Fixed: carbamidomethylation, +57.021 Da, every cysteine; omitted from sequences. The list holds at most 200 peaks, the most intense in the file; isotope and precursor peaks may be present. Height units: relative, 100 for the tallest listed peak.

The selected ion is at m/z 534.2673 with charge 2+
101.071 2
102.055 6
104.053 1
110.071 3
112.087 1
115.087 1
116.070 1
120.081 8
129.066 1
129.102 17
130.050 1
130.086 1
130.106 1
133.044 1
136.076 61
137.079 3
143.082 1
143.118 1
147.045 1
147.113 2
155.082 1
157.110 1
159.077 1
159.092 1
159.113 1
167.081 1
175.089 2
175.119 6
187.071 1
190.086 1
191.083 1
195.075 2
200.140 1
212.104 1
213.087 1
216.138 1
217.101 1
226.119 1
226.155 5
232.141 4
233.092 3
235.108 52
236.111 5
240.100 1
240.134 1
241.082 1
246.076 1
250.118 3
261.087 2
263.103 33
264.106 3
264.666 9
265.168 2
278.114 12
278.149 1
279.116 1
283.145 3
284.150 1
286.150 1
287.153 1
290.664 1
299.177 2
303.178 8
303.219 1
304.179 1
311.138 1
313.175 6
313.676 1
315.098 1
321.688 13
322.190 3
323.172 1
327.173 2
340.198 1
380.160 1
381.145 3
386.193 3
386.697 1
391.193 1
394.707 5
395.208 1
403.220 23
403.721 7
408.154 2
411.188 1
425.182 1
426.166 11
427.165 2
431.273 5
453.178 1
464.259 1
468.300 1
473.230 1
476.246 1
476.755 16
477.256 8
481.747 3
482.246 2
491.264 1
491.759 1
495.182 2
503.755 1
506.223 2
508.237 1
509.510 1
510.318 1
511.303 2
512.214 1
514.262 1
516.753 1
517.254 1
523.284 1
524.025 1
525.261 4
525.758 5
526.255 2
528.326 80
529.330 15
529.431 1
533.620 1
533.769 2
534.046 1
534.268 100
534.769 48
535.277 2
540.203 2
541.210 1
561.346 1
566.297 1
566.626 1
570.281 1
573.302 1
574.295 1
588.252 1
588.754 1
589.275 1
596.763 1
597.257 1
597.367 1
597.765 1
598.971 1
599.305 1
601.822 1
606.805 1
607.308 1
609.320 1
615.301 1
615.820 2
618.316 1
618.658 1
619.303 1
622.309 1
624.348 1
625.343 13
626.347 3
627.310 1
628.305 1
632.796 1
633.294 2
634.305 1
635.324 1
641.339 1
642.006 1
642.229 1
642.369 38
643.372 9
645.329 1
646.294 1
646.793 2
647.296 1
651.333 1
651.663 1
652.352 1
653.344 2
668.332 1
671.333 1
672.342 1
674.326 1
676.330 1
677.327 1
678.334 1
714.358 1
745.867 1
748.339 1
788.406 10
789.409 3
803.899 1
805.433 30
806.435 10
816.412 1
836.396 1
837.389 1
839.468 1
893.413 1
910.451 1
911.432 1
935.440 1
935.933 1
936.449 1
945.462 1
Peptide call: DFYNPKAGR
Assignment confidence: 99%
Also possible: -
Modifications: none
Precursor error: +0.4 ppm
Explained intensity: 82%
Bonds covered: 8 of 8
Precursor neutral mass: 1066.520 Da
Termini: one end was not made by the enzyme
Explained peaks:
* 534.268 = prec++
* 528.326 = y5
* 136.076 = imm. Y
* 235.108 = a2
* 534.769 = prec++ iso1
* 642.369 = y6
* 263.103 = b2
* 805.433 = y7
* 403.220 = y7++
* 476.755 = y8++
* 529.330 = y5 iso1
* 321.688 = y6++
* 625.343 = y6-NH3
* 278.114 = int YN
* 426.166 = b3
* 788.406 = y7-NH3
* 806.435 = y7 iso1
* 643.372 = y6 iso1
* 264.666 = y5++
* 120.081 = imm. F
* 477.256 = y8++ iso1
* 303.178 = y3
* 403.721 = y7++ iso1
* 313.175 = y6-NH3++
* 175.119 = y1
* 236.111 = a2 iso1
* 525.758 = prec-NH3++
* 394.707 = y7-NH3++
* 226.155 = int PK
* 431.273 = y4
* 525.261 = prec-H2O++
* 232.141 = y2
* 322.190 = y6++ iso1
* 137.079 = imm. Y iso1
* 789.409 = y7-NH3 iso1
* 283.145 = int FY-CO
* 264.106 = b2 iso1
* 626.347 = y6-NH3 iso1
* 250.118 = int YN-CO
* 101.071 = int AG-CO
* 511.303 = y5-NH3
* 526.255 = prec-NH3++ iso1
* 265.168 = y5++ iso1
* 408.154 = b3-H2O
* 395.208 = y7-NH3++ iso1
* 425.182 = int FYN
* 129.066 = int AG
* 311.138 = int FY
* 112.087 = imm. R-NH3
* 836.396 = b7
* 304.179 = y3 iso1
* 200.140 = int KA
* 893.413 = b8
* 313.676 = y6-NH3++ iso1
* 340.198 = int NPK
* 212.104 = int NP
* 279.116 = int YN iso1
* 157.110 = y1-H2O
* 216.138 = y4++
* 286.150 = y3-NH3
* 284.150 = int FY-CO iso1

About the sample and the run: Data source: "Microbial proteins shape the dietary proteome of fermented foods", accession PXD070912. The sample: material: tempeh; extract: SDS lysate, S-Trap tryptic peptides. Enzymatic digestion was performed using trypsin. Instrument: Orbitrap Exploris 480, HCD.